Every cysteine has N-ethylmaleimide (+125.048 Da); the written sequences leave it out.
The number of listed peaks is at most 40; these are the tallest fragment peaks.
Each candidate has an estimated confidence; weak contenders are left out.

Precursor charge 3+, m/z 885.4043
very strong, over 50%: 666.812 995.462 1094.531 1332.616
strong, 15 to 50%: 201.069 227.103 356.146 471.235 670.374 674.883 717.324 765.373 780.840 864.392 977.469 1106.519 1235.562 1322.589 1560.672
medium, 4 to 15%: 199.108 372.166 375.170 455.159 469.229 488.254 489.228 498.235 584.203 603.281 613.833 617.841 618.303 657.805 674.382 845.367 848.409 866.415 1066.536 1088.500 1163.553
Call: YAHVFFTEVCPEELFNDLCK
Reliability: almost certain
Elemental formula: C123H172N26O36S2
Matched intensity: 85%
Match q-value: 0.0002
Measured neutral mass: 2653.191 Da
Order taken from the database: Y1-H3, C19-K20
Matched peaks: 199.108 is int(PE-CO); 227.103 is int(PE); 356.146 is int(PEE); 372.166 is b3+; 375.170 is y2+; 455.159 is int(CPE); 469.229 is int(PEEL); 471.235 is b4+; 488.254 is y3+; 489.228 is b8-H2O++; 498.235 is b8++; 584.203 is int(CPEE); 603.281 is y4+; 618.303 is b5+; 657.805 is y10-H2O++; 666.812 is y10++; 717.324 is y5+; 765.373 is b6+; 780.840 is y11++; 848.409 is b7-H2O+; 864.392 is y6+; 866.415 is b7+; 977.469 is y7+; 995.462 is b8+; 1066.536 is a9+; 1088.500 is y8-H2O+; 1094.531 is b9+; 1106.519 is y8+; 1235.562 is y9+; 1322.589 is b10+; 1332.616 is y10+; 1560.672 is y11+

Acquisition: Species of origin: Drosophila melanogaster. Sample conditions: strain: S2R+; material: cells; silac mix: Hakai knockdown (heavy) vs lacZ control knockdown (light), forward. Protease: trypsin. Which instrument and fragmentation? Q Exactive Plus and HCD.